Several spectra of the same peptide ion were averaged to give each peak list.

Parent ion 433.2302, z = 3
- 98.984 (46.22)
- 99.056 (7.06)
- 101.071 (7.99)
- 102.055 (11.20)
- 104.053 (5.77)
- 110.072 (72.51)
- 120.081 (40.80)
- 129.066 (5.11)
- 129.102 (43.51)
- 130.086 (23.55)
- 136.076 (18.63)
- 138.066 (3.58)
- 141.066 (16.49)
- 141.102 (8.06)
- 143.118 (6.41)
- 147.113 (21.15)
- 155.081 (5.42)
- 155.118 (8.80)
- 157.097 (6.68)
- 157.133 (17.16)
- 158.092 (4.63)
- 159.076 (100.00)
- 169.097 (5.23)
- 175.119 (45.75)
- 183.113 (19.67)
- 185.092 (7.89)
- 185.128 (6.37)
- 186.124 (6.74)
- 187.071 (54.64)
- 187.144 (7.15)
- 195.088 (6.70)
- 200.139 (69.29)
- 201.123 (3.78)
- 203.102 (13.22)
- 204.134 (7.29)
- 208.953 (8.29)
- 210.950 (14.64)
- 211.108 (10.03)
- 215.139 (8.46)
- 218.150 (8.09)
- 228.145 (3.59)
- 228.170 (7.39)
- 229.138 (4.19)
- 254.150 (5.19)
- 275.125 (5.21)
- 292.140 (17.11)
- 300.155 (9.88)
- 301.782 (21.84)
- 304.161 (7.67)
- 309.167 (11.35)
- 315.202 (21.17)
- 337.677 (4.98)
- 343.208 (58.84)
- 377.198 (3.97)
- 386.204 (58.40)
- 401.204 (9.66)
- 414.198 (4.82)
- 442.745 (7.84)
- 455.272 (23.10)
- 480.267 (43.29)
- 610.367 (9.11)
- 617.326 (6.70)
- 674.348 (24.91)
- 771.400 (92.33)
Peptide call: DALNIPGHHPAR
Match confidence: 0.99
Mods: none
Calculated mass: 1296.6687 Da
Intensity explained: 54%
Protein match: Phenylalanine--tRNA ligase alpha subunit (pheS, P08312)
Residues: 141-152
Organism: Escherichia coli
Order taken from the database: D1-A2, P10-A11
Identified fragments: imm. H 110.07; internal PA-CO 141.10; internal PG 155.08; internal AL-CO 157.13; y1-NH3 158.09; a2 159.08; internal PA 169.10; y1 175.12; internal AL 185.13; b2 187.07; internal GH 195.09; y2-H2O 228.15; internal HH 275.13; internal PGH 292.14; b3 300.16; y5++ 309.17; y6++ 337.68; y3 343.21; y7++ 386.20; b4 414.20; y8++ 442.75; y4 480.27; y5 617.33; y6 674.35; y7 771.40

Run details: The sample comes from Escherichia coli. Precursor fragmentation: HCD.